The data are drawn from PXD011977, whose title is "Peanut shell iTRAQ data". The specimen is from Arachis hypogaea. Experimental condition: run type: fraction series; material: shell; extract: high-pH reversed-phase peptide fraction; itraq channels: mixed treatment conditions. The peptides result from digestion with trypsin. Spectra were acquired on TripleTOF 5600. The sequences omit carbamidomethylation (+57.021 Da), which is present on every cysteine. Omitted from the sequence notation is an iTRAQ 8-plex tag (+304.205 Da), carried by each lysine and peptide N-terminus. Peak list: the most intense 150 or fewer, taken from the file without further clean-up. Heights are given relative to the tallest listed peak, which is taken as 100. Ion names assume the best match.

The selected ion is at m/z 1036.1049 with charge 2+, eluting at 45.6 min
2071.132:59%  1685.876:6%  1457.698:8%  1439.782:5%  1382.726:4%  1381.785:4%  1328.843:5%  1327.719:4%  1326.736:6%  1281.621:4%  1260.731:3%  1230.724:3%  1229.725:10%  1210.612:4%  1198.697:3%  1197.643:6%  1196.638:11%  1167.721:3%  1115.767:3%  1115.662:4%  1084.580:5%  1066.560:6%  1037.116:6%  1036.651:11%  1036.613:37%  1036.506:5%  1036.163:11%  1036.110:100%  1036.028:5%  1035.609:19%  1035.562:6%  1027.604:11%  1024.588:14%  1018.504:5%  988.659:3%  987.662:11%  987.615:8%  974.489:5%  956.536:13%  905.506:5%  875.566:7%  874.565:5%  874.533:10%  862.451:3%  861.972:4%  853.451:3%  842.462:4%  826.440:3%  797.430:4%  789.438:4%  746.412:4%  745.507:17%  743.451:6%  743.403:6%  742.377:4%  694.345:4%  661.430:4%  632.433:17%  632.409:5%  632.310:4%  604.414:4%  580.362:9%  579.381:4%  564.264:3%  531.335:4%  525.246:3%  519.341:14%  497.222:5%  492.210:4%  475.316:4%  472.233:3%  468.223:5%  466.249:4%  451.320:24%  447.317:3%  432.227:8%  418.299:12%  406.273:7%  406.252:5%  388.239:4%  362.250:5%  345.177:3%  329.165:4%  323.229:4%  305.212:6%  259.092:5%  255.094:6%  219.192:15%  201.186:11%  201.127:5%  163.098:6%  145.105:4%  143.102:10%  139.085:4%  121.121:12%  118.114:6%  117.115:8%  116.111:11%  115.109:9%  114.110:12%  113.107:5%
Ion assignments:
- 1036.110: parent++
- 1036.613: parent++ M+1
- 451.320: y1
- 745.507: b4
- 632.433: b3
- 519.341: b2
- 956.536: y5
- 114.110: reporter ion
- 121.121: reporter ion
- 1027.604: parent-NH3++
- 116.111: reporter ion
- 1229.725: b8
- 115.109: reporter ion
- 580.362: y2
- 117.115: reporter ion
- 305.212: tag ion
- 1037.116: parent++ M+2
- 1066.560: y6-H2O
- 1326.736: y8
- 118.114: reporter ion
- 874.565: b5
- 113.107: reporter ion
- 406.252: b1
- 1084.580: y6
- 1439.782: y9
- 1230.724: b8 M+1
ID: TLLLELQNVYEK (very strong)
Calculated mass: 2070.2186 Da; Mass error: -11.3 ppm; Matched intensity: 43%; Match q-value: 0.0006; Neutral mass: 2070.195 Da